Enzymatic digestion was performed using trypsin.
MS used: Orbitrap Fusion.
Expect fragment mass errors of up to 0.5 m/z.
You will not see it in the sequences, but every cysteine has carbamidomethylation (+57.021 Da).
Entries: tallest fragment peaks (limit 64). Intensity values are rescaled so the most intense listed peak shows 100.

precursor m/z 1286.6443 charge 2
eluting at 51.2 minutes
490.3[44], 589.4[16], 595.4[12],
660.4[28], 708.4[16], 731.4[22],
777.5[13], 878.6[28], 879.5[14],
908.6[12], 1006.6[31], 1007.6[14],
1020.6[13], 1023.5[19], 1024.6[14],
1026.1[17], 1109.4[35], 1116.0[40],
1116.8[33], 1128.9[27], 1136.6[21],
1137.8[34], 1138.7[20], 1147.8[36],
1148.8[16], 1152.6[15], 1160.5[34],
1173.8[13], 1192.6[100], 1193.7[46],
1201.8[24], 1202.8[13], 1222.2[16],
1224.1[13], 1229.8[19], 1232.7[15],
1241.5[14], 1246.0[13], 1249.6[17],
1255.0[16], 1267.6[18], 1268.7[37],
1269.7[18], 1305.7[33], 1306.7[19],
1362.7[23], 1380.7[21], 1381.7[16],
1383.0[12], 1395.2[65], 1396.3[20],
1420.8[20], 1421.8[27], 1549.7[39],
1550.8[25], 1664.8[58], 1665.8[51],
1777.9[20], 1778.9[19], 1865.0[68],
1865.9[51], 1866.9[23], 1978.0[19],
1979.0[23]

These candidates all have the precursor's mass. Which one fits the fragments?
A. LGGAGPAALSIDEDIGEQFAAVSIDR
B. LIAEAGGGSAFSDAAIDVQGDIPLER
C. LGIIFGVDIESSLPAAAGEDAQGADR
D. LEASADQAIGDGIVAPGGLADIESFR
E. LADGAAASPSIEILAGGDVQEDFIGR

A (LGGAGPAALSIDEDIGEQFAAVSIDR).

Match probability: 99%
Ion assignments: 490.3: y4, 589.4: y5, 595.4: b8, 660.4: y6, 708.4: b9, 731.4: y7, 777.5: b10-H2O, 878.6: y8, 879.5: y8 13C, 908.6: b11, 1006.6: y9, 1007.6: y9 13C, 1023.5: b12, 1024.6: b12 13C, 1109.4: y21++, 1137.8: y22++, 1152.6: b13, 1192.6: y11, 1193.7: y11 13C, 1201.8: y24++, 1249.6: b14-H2O, 1267.6: b14, 1305.7: y12, 1306.7: y12 13C, 1362.7: b15-H2O, 1380.7: b15, 1381.7: b15 13C, 1420.8: y13, 1549.7: y14, 1550.8: y14 13C, 1664.8: y15, 1665.8: y15 13C, 1777.9: y16, 1778.9: y16 13C, 1865.0: y17, 1865.9: y17 13C, 1978.0: y18, 1979.0: y18 13C